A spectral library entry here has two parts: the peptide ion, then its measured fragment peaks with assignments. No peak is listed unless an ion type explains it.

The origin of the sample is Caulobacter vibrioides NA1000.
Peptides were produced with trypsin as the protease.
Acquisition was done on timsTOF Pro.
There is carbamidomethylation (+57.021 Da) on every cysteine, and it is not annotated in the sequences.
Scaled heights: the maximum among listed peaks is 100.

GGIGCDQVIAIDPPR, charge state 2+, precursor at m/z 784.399
267.142 15 b4-H2O+
369.221 69 y3+
445.185 13 b5+
484.251 14 y4+
560.207 41 b6+
597.331 33 y5+
668.370 44 y6+
781.448 22 y7+
787.337 29 b8+
1567.776 100 precursor+
ID confidence: secure